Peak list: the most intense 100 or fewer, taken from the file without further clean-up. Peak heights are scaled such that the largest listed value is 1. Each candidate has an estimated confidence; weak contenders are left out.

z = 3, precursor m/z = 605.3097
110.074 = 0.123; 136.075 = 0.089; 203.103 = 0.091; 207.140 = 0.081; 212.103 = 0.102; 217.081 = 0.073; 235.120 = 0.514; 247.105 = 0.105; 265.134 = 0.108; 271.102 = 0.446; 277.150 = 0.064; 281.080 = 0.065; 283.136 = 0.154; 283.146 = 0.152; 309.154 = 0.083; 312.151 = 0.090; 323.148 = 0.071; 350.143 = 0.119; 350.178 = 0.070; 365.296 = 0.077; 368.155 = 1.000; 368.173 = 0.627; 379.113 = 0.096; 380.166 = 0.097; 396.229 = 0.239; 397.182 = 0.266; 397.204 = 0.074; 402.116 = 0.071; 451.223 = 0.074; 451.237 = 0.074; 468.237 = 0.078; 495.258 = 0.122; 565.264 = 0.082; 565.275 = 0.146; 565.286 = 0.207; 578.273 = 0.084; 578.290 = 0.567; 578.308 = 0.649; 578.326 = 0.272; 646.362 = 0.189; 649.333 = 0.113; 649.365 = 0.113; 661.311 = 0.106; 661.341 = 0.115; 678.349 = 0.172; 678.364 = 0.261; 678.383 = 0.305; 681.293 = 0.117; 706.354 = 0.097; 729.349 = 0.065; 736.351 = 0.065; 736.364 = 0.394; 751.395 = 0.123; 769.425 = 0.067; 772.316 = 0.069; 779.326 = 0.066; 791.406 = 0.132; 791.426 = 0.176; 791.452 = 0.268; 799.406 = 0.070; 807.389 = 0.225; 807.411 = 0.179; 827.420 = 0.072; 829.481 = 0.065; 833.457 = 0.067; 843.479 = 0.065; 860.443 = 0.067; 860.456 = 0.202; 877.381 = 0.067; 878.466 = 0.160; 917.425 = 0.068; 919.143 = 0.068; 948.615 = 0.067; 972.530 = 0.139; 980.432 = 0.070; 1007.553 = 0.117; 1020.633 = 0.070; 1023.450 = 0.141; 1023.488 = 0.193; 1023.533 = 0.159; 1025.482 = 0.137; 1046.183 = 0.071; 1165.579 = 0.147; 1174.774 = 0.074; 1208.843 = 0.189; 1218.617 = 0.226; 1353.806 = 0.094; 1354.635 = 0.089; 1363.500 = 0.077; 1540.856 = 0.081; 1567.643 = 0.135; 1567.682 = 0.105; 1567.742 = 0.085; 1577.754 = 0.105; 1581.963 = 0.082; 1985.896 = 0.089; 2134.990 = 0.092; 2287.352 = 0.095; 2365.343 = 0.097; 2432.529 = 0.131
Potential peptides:
1. NPANPAILSEASAPIPHD (almost certain)
Calculated mass: 1812.9006 Da; Error: +3.7 ppm; Matched intensity: 35%; Backbone bonds with an ion: 13 of 17; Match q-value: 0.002; Protein's organism: Homo sapiens; Observed mass: 1812.907 Da; Stretches of unproven order: N1-P2, P5-A6, P14-I15, H17-D18
Identified fragments: 110.074 is imm H, 212.103 is b2, 265.134 is b3-H2O, 271.102 is y2, 283.136 is b3, 350.143 is y3-H2O, 368.155 is y3, 397.182 is b4, 565.275 is b6, 578.290 is y5, 649.333 is y6, 661.341 is b7-NH3, 678.364 is b7, 736.364 is y7, 791.452 is b8, 807.389 is y8, 860.456 is b9-H2O, 878.466 is b9, 1023.488 is y10, 1165.579 is b12, 1218.617 is b13-H2O

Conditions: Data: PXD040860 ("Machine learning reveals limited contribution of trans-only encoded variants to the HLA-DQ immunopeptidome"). Sample organism: Homo sapiens. Experimental condition: run type: fraction series; strain: IHW09004; material: HLA-homozygous B lymphoblastoid cells; medium: RPMI with 15% fetal bovine serum and sodium pyruvate; extract: HLA-DQ-bound peptides (SPVL3 antibody affinity eluate); fraction: RP-HPLC fraction 21. No protease was added before measurement. The spectra were recorded on TripleTOF 5600.